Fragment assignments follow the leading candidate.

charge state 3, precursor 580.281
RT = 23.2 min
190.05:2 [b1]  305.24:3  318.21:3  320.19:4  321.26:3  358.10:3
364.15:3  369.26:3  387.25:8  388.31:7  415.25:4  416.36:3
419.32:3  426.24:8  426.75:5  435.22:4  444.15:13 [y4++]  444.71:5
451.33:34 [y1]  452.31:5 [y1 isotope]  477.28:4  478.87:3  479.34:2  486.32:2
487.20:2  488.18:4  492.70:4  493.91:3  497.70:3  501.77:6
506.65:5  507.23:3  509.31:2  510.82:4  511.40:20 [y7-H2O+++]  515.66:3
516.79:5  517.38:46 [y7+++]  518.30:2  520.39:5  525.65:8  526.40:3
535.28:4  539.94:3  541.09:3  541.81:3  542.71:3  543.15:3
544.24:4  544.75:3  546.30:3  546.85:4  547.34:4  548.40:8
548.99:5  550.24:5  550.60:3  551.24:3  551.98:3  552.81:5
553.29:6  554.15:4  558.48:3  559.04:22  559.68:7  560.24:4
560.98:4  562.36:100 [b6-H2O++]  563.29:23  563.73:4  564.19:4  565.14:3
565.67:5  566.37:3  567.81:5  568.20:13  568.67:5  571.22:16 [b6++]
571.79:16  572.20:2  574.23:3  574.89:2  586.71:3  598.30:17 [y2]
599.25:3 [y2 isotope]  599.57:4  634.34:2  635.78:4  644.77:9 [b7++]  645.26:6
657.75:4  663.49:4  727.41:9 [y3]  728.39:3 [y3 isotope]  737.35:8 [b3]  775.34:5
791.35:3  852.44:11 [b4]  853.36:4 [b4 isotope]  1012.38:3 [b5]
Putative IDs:
* [Acetyl]-M[Oxidation]DK[TMTpro]DC[Carbamidomethyl]EM[Oxidation]K[TMTpro] - 0.99
PTMs: acetylation on the N-terminus, oxidation on M1, a TMTpro tag on K3, carbamidomethylation on C5, oxidation on M7 and a TMTpro tag on K8
Formula: C58[13C]14H121N13[15N]4O25S3
Calculated monoisotopic mass: 1737.8233 Da
Explained intensity: 44%
Cleavages seen: 6 of 7
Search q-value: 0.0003

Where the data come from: Derived from Homo sapiens. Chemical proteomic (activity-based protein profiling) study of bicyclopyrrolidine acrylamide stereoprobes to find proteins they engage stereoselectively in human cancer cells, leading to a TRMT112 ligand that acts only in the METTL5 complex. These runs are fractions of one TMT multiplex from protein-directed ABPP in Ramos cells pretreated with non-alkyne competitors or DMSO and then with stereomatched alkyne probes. Conditions of this sample: strain: Ramos; material: cells; extract: streptavidin enrichment of probe-labelled proteins (protein-directed ABPP); method: TMT multiplex, MS3, Orbitrap; multiplexed conditions: DMSO or competitors FWG-1A, FWG-1B, FWG-2A, FWG-2B (50 µM, 3 h) followed by alkyne probes FWG-3A, FWG-3B, FWG-4A, FWG-4B (10 µM, 1 h); fraction: 03. The digesting enzyme was trypsin. Method used for fragmentation: CID. Low-resolution MS/MS; allow 0.5 m/z on fragment masses.